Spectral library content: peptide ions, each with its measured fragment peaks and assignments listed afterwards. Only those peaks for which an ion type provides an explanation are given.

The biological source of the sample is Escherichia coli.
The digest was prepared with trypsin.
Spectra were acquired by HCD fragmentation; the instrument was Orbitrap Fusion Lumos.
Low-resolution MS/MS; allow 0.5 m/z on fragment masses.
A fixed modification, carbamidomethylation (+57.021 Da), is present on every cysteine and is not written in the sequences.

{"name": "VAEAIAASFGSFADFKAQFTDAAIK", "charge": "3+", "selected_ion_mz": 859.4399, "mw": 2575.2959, "ms2": [[171.20, 100.0, "b2"], [272.20, 80.0, "a3"], [300.20, 79.8, "b3"], [120.15, 73.2, "F immonium"], [371.25, 68.5, "b4"], [129.15, 66.7, "y1-H2O"], [143.16, 55.7, "a2"], [147.18, 45.3, "y1"], [964.56, 38.4, "y9"], [343.21, 34.4, "a4"], [357.19, 31.5, "b8^2"], [260.20, 29.9, "y2"], [456.29, 29.8, "a5"], [402.26, 29.0, "y4"], [331.26, 28.6, "y3"], [965.52, 26.8, "y9 M+1"], [242.19, 23.2, "y2-H2O"], [484.31, 21.9, "b5"], [372.26, 21.8, "b4 M+1"], [765.41, 21.6, "y7"], [282.19, 21.3, "b3-H2O"], [517.25, 20.9, "y5"], [1011.71, 20.9, "y19^2"], [1092.63, 20.6, "y10"], [314.23, 20.2, "y3-NH3"], [1239.59, 20.1, "y11 or y24^2"], [1047.37, 20.0, "y20^2"], [618.35, 18.8, "y6"]]}
Confidence in the match: 99%

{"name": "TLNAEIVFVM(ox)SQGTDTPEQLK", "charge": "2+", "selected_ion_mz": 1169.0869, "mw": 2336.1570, "ms2": [[614.34, 100.0, "y5"], [715.39, 41.9, "y6"], [511.22, 37.4, "b5-H2O"], [615.33, 31.5, "y5 M+1"], [529.23, 28.2, "b5"], [329.17, 27.2, "b3"], [129.08, 25.5, "y1-H2O"], [400.23, 25.4, "b4"], [215.15, 23.9, "b2"], [988.53, 19.5, "y9"], [624.35, 18.3, "b6-H2O"], [597.35, 18.3, "y5-NH3"], [382.30, 17.5, "b4-H2O"], [311.16, 15.6, "b3-H2O"], [388.23, 15.4, "y3"], [370.20, 13.9, "y3-H2O"], [642.39, 13.7, "b6"], [147.16, 13.2, "y1"]]}
Confidence in the match: 99%

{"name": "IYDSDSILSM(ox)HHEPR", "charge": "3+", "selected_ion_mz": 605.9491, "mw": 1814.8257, "ms2": [[136.11, 100.0, "Y immonium"], [822.30, 71.0, "y6"], [272.19, 67.7, "y2"], [249.24, 43.0, "a2"], [823.24, 32.0, "y6 M+1"], [175.14, 29.7, "y1"], [511.77, 21.9, "y8^2"], [538.26, 20.5, "y4"], [675.28, 16.3, "y5"], [401.23, 15.2, "y3"], [1022.34, 14.5, "y8"], [909.32, 14.0, "y7"], [260.16, 13.4, "b2-NH3"]]}
Confidence in the match: 99%